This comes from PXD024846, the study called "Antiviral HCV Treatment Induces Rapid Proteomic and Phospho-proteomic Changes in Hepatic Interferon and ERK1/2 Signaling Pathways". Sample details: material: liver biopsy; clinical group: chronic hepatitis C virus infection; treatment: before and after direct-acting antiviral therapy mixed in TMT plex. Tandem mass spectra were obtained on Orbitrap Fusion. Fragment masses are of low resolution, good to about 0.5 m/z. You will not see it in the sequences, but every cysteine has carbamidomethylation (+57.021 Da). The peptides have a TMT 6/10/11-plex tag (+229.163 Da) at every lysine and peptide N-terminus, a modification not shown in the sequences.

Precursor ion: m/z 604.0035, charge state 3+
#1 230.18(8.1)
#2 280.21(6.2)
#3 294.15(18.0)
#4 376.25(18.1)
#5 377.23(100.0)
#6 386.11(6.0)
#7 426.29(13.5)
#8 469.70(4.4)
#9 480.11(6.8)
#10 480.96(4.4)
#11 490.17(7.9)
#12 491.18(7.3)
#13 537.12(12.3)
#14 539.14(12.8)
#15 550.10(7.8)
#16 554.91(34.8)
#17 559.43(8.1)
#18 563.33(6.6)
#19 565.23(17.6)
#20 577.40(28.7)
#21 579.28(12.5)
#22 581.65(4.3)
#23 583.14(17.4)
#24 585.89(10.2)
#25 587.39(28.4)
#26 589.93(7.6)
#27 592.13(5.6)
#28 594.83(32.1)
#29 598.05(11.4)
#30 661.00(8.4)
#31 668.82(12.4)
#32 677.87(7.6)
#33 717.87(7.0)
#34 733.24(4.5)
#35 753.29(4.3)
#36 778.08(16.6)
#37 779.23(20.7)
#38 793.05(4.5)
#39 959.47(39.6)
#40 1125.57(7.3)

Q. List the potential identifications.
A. KPS[+79.9663]PEELDK (99%)

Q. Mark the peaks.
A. y(1) 376.25, y(4) 733.24, y(6) 959.47, y(6)^2 480.11, b(1) 587.39, b(1)^2 294.15, b(5)^2 539.14, b(8)^2 717.87, y(8)-H3PO4 1125.57, y(8)-H3PO4^2 563.33, b(3)-H3PO4 753.29, b(3)-H3PO4^2 377.23, b(5)-H3PO4^2 490.17, b(6)-H3PO4^2 554.91, b(6)-H2O^2 594.83, b(8)-H3PO4^2 668.82, a(1) 559.43, p-H2O^3 598.05

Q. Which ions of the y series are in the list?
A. y1, y4 and y6.

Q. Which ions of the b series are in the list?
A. b1, b5 and b8.

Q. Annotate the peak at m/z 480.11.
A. m/z 480.11 = y(6)^2; the last 6 residues (PEELDK), charge 2+.